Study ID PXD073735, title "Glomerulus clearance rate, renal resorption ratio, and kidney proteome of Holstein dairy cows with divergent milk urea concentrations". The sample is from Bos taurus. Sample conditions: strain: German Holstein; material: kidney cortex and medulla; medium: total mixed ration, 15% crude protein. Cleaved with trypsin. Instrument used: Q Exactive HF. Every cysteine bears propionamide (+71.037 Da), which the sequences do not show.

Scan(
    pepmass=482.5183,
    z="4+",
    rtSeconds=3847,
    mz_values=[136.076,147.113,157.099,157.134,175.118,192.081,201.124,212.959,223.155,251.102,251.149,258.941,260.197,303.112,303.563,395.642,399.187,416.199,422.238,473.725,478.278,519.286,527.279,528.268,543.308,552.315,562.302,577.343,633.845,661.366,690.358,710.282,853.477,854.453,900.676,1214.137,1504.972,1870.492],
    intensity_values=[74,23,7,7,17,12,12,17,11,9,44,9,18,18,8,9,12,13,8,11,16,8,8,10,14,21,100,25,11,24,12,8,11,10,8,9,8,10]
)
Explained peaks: y1 at 147.113; y2 at 260.197; y4 at 562.302; y5 at 661.366; b2 at 251.149; b4 at 478.278; b5 at 577.343; b10²⁺ at 552.315; b11²⁺ at 633.845; b10-H2O²⁺ at 543.308; a2 at 223.155; internal CQ at 303.112; internal PSVD at 399.187; internal CQL at 416.199; imm(Y) at 136.076
Candidates, best first:
1. LHNLVKPSVDYVCQLK, probability 99%
Chemical formula: C87H143N23O24S
Precursor mass error: +2.3 ppm
Backbone bonds with an ion: 8 of 15
Source protein: Glutathione S-transferase LANCL1 (LANCL1, F1MVX2)
Residues: 240-255
Organism: Bos taurus